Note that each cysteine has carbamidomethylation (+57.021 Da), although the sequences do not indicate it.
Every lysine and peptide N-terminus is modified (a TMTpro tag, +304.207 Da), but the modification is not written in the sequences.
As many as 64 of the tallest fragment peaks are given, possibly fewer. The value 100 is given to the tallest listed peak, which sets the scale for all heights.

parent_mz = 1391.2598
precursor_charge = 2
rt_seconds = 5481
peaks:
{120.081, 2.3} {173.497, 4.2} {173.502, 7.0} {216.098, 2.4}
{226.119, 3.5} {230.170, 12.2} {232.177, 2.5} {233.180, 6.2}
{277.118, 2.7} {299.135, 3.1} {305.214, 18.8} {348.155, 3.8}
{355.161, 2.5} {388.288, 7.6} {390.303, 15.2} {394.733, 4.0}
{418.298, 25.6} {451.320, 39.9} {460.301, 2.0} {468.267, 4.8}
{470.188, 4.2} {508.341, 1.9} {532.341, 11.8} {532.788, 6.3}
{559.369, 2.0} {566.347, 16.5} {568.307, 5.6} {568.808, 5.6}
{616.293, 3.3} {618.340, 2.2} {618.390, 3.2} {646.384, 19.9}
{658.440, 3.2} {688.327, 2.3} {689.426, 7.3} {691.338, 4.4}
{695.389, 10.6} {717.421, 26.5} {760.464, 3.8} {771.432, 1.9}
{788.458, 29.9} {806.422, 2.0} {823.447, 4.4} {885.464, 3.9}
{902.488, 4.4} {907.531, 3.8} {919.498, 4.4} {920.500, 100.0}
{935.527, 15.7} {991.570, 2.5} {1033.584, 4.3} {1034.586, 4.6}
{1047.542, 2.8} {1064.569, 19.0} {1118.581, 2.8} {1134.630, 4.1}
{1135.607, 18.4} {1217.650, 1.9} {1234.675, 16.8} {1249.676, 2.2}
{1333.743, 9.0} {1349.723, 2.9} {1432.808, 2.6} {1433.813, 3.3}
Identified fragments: 120.081 immonium F, 216.098 int. TN, 226.119 int. PQ, 277.118 int. FE, 305.214 cleaved tag, 348.155 int. AFE, 355.161 int. PQE, 390.303 a1, 418.298 b1, 451.320 y1, 470.188 int. PQED, 532.341 b2, 566.347 y2, 618.390 a3, 646.384 b3, 689.426 a4, 695.389 y3, 717.421 b4, 760.464 a5, 771.432 b5-NH3, 788.458 b5, 806.422 y4-NH3, 823.447 y4, 902.488 y5-H2O, 907.531 a6, 920.500 y5, 935.527 b6, 1033.584 y6, 1034.586 y6 isotope, 1047.542 b7-NH3, 1064.569 b7, 1118.581 b8-NH3, 1134.630 y7, 1135.607 b8, 1217.650 b9-NH3, 1234.675 b9, 1333.743 b10, 1349.723 y9, 1432.808 b11, 1433.813 b11 isotope
Putative peptide: INNAAFEAVVVTNTIPQEDK
How sure: secure, 99%
PTMs: only the fixed ones | Molecular formula: C111[13C]14H203N27[15N]4O39 | Precursor mass error: -5.6 ppm | Intensity explained: 82% | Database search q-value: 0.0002 | Source protein: Ribose-phosphate pyrophosphokinase 2 (Prps2, P09330) | Position in protein: 261-280 | Species: Rattus norvegicus | Order not shown by the fragments: T12-N13

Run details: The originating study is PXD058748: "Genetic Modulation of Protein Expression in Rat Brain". Source species: Rattus norvegicus. Brain proteomes of two parental rat strains and 29 HXB/BXH recombinant inbred strains were profiled by TMT-based proteomics to map genetic regulation of protein expression. Runs are fractions of pooled TMT-labelled samples, so individual strains are mixed within each run. The enzyme used for digestion was trypsin. Fragmentation by HCD; spectra measured on Orbitrap Fusion.